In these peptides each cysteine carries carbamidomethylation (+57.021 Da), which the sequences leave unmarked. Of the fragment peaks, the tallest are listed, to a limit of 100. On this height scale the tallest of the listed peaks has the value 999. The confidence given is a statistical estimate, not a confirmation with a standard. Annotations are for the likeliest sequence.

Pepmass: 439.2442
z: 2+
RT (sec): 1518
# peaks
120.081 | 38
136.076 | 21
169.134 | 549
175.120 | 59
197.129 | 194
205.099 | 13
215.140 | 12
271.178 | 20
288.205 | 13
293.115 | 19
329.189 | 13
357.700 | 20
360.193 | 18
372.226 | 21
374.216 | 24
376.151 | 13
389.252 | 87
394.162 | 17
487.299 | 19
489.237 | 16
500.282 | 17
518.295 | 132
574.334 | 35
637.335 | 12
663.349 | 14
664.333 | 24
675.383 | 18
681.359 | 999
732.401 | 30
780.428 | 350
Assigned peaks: {"175.120": "y1", "288.205": "y2", "389.252": "y3", "518.295": "y4", "681.359": "y5", "780.428": "y6", "197.129": "b2", "360.193": "b3", "489.237": "b4", "271.178": "y2-NH3", "372.226": "y3-NH3", "500.282": "y4-H2O", "663.349": "y5-H2O", "664.333": "y5-NH3", "169.134": "a2", "215.140": "int(TL)", "293.115": "int(YE)", "376.151": "int(YET-H2O)", "394.162": "int(YET)", "136.076": "imm. Y"}
ID: PVYETLR [very high, 99%]
Modified residues: none
Chemical formula: C40H64N10O12
Error: +3.8 ppm
Explained intensity: 92%
Cleavages seen: 6 of 6
Precursor neutral mass: 876.474 Da
Likely interfering peptide: FGTSLAQR (2+, m/z 440.24): b2 205.099, y3 374.216, y4 487.299, y5 574.334, y6 675.383, y7 732.401

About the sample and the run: This one is from Homo sapiens. Fragment ions were generated by HCD.